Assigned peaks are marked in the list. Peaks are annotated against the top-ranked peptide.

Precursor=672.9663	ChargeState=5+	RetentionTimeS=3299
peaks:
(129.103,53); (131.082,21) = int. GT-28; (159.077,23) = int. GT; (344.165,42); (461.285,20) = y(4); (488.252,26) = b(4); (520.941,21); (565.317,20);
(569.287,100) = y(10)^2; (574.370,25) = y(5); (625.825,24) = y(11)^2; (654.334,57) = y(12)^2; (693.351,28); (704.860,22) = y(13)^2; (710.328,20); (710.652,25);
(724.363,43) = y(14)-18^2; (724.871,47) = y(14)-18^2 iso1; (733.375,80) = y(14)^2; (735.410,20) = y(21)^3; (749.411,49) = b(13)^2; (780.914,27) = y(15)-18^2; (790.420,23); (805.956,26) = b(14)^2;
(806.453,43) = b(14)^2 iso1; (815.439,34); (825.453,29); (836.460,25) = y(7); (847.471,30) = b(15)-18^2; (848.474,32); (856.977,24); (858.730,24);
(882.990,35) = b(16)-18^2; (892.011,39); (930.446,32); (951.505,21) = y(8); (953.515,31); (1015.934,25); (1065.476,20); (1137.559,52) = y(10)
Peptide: MDKILANEEIRALITALGTGIGEDFDLSKAR - 90%
Formula: C146H246N40O48S | Precursor error: +5.7 ppm | Explained intensity: 61% | From protein: DNA gyrase subunit B (gyrB, A0A1M6D121) | Order taken from the database: M1-I4, L5-I10, R11-L13, T15-L17, G22-E23, F25-D26, S28-R31

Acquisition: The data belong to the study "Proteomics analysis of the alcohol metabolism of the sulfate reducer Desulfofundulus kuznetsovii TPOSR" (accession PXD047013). The origin of the sample is Desulfofundulus sp. TPOSR. Sample details: strain: TPOSR (DSM 110707); genome: GCF_011393055.1; material: cells; treatment: lactate (20 mM) as electron donor; time: mid-exponential phase. Digestion was done with trypsin. Which instrument and fragmentation? Orbitrap Exploris 480 and HCD.